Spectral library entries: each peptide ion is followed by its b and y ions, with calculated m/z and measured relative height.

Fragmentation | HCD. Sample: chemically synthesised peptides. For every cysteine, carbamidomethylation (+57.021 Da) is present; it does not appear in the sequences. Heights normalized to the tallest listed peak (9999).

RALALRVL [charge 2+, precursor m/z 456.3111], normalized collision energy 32
132.102:1899 (y1)
228.146:300 (b2)
231.170:1500 (y2)
263.179:200 (b5^2)
341.230:9999 (b3)
387.271:400 (y3)
390.764:1100 (b7^2)
412.267:4199 (b4)
500.355:600 (y4)
525.351:3200 (b5)
571.393:2099 (y5)
684.477:3200 (y6)
755.514:4799 (y7)

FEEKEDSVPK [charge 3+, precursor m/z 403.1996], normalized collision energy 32
147.113:3300 (y1)
244.166:9999 (y2)
273.150:300 (y5^2)
277.118:700 (b2)
332.153:100 (b5^2)
343.234:300 (y3)
401.719:600 (y7^2)
406.161:200 (b3)
430.266:600 (y4)
466.240:300 (y8^2)
530.761:200 (y9^2)
545.293:900 (y5)
674.336:1000 (y6)
802.430:300 (y7)
865.357:300 (b7)

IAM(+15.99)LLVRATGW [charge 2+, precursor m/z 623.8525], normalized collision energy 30
185.128:2900 (b2)
205.097:2400 (y1)
262.119:2700 (y2)
332.164:6298 (b3)
363.166:700 (y3)
442.773:400 (b8^2)
445.248:2300 (b4)
531.792:1700 (y9^2)
567.310:700 (y10^2)
590.305:3899 (y5)
657.400:300 (b6)
689.373:8197 (y6)
802.457:9999 (y7)
813.502:800 (b7)
884.539:1100 (b8)
915.541:8100 (y8)
985.586:1200 (b9)
1042.608:1100 (b10)
1062.576:2099 (y9)
1133.614:1800 (y10)

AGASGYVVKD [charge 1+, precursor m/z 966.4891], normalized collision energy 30
129.066:200 (b2)
262.140:3401 (y2)
287.135:600 (b4)
344.156:1700 (b5)
361.208:2500 (y3)
460.277:2400 (y4)
507.220:7499 (b6)
606.288:9999 (b7)
623.340:800 (y5)
680.361:1100 (y6)
705.357:3501 (b8)
767.393:900 (y7)
833.452:600 (b9)
838.430:500 (y8)

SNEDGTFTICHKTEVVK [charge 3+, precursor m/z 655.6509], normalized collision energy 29
147.113:1999 (y1)
173.128:400 (y3^2)
202.082:5698 (b2)
246.181:1200 (y2)
331.125:1400 (b3)
345.250:700 (y3)
446.152:500 (b4)
500.766:1300 (y8^2)
557.308:1600 (y9^2)
575.340:1000 (y5)
607.832:3100 (y10^2)
681.366:4699 (y11^2)
703.435:800 (y6)
731.890:2099 (y12^2)
760.401:9999 (y13^2)
817.914:8398 (y14^2)
840.494:1000 (y7)
882.435:6899 (y15^2)
1000.524:2199 (y8)
1113.609:1000 (y9)
1214.656:700 (y10)

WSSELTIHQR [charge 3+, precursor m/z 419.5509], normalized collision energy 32
175.119:4299 (y1)
220.622:2500 (y3^2)
274.119:300 (b2)
277.164:800 (y4^2)
303.178:3601 (y2)
327.688:1100 (y5^2)
384.230:1500 (y6^2)
440.236:9999 (y3)
448.751:600 (y7^2)
492.267:900 (y8^2)
535.783:700 (y9^2)
553.320:5000 (y4)
654.368:8500 (y5)
767.452:3300 (y6)
896.495:1200 (y7)
983.527:100 (y8)

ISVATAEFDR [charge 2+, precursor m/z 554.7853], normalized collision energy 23
175.119:909 (y1)
201.123:9887 (b2)
290.146:682 (y2)
300.192:3408 (b3)
369.674:795 (y6^2)
371.229:4545 (b4)
405.193:454 (y7^2)
437.214:1817 (y3)
454.727:5229 (y8^2)
472.277:909 (b5)
498.243:909 (y9^2)
543.314:454 (b6)
566.257:3635 (y4)
637.294:5229 (y5)
672.356:114 (b7)
738.342:9203 (y6)
809.379:9999 (y7)
908.447:5566 (y8)
995.479:4204 (y9)

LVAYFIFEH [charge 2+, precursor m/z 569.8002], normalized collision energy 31
156.077:3798 (y1)
213.160:9301 (b2)
284.197:3200 (b3)
285.119:2600 (y2)
428.205:300 (y6^2)
432.188:5297 (y3)
447.260:200 (b4)
545.272:2600 (y4)
594.329:200 (b5)
692.340:4399 (y5)
855.404:2900 (y6)
926.441:9999 (y7)
1025.509:800 (y8)